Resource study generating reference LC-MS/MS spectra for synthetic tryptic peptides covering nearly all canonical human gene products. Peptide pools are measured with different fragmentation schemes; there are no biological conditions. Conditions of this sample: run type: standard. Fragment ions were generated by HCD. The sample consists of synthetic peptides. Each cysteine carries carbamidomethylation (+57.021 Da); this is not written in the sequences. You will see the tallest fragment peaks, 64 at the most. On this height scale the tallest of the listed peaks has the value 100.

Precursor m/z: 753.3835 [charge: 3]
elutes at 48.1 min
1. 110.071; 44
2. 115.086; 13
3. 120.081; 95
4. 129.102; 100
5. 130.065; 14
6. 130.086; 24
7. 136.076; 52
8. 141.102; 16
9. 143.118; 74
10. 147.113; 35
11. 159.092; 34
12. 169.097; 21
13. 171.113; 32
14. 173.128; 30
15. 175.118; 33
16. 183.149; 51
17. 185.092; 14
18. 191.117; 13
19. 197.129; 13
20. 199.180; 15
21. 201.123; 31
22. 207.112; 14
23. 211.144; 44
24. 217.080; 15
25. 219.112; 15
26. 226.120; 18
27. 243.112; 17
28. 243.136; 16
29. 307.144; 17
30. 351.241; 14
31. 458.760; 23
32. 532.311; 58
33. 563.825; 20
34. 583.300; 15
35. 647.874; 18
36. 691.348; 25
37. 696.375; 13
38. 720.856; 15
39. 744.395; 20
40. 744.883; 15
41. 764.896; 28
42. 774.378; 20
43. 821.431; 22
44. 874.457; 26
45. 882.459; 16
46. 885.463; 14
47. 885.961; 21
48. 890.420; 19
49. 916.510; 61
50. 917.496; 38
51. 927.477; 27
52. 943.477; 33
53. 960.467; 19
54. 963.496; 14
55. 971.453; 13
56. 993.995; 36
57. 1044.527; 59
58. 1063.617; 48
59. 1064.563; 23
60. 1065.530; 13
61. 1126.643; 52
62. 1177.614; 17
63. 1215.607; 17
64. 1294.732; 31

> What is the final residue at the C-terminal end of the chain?
Lysine, i.e. K.

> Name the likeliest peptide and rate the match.
AVTTDELFGFIHHATREWK (99%)

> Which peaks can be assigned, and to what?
{"immonium H": 110.071, "immonium F": 120.081, "y1-H2O": 129.102, "y1-NH3": 130.086, "a2": 143.118, "y1": 147.113, "immonium W": 159.092, "b2": 171.113, "y11 2+": 691.348, "y12 2+": 764.896, "y13 2+": 821.431, "y14 2+": 885.961, "y7": 927.477, "y15 2+": 943.477, "b17 2+": 963.496, "y16 2+": 993.995, "y17 2+": 1044.527, "y9": 1177.614}

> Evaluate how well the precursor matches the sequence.
The deviation from the calculated m/z of 753.3833 is +0.3 ppm.

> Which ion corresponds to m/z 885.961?
m/z 885.961 = y14 2+; the last 14 residues (ELFGFIHHATREWK), charge 2+.